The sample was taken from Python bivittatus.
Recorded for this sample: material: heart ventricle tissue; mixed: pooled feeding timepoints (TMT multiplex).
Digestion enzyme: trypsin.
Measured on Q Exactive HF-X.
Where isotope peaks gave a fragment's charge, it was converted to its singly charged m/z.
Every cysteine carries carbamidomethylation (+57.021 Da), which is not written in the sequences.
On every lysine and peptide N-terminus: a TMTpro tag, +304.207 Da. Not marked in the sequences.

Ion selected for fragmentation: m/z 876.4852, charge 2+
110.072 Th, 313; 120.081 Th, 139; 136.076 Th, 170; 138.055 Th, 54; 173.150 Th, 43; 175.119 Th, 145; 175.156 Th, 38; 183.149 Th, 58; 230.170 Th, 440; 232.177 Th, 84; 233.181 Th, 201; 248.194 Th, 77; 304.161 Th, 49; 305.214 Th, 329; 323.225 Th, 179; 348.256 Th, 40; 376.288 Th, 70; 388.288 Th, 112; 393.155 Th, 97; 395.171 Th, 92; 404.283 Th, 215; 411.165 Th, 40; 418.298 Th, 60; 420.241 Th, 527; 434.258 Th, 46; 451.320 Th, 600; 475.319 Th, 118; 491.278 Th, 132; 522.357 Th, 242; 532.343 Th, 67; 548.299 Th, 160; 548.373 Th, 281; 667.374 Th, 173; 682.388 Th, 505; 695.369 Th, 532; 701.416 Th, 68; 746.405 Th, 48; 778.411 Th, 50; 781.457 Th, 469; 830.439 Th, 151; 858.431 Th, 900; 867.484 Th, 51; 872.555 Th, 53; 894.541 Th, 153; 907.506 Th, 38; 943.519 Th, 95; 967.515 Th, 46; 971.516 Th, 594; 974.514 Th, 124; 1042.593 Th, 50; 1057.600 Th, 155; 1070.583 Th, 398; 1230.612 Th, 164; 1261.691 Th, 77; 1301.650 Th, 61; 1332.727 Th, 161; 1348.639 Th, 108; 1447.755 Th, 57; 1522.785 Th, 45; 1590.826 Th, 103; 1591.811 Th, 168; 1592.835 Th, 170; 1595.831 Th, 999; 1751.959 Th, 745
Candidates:
1. DAGFYIVCAK 99%
Calculated mass: 1750.9573 Da
Error: -0.8 ppm
From protein: Titin (TTN, A0A9F5I8Y1)
Species: Python bivittatus
Neutral mass: 1750.956 Da
Marked peaks: 120.08 [F immonium], 136.08 [Y immonium], 305.21 [intact tag], 420.24 [b1], 451.32 [y1], 491.28 [b2], 522.36 [y2], 548.30 [b3], 667.37 [a4], 682.39 [y3], 695.37 [b4], 781.46 [y4], 830.44 [a5], 858.43 [b5], 867.48 [precursor-H2O(2+)], 894.54 [y5], 943.52 [a6], 971.52 [b6], 1042.59 [a7], 1057.60 [y6], 1070.58 [b7], 1230.61 [b8], 1261.69 [y8], 1301.65 [b9], 1332.73 [y9], 1751.96 [precursor]